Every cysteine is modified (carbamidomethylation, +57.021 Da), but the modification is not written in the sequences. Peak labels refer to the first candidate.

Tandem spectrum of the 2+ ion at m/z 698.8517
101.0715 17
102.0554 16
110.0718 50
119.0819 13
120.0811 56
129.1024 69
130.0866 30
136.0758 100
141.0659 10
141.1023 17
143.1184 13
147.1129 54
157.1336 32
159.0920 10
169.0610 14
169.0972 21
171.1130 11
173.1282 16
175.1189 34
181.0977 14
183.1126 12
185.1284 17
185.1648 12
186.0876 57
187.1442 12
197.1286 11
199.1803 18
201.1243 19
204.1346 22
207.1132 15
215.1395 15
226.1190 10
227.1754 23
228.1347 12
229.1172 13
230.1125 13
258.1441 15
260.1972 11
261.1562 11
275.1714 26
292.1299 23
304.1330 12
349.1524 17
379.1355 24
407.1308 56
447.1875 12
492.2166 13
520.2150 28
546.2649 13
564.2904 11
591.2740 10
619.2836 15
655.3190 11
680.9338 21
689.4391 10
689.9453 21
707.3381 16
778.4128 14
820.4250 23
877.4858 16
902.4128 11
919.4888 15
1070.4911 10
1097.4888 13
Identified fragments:
| m/z | ion |
|---|---|
| 147.1129 | y1 |
| 204.1346 | y2 |
| 275.1714 | y3 |
| 778.4128 | y8 |
| 877.4858 | y9 |
| 407.1308 | b4 |
| 520.2150 | b5 |
| 619.2836 | b6 |
| 129.1024 | y1-H2O |
| 130.0866 | y1-NH3 |
| 258.1441 | y3-NH3 |
| 546.2649 | y6-H2O |
| 379.1355 | a4 |
| 492.2166 | a5 |
| 110.0718 | Imm-H |
Call: DN(-nh3)GHLVTIASMAGK
Conf.: favoured, 70%

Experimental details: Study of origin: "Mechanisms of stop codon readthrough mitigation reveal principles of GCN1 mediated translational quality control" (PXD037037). Species in the dataset: Caenorhabditis elegans and Homo sapiens. The peptides result from digestion with trypsin. Spectra were recorded on Q Exactive HF using HCD fragmentation.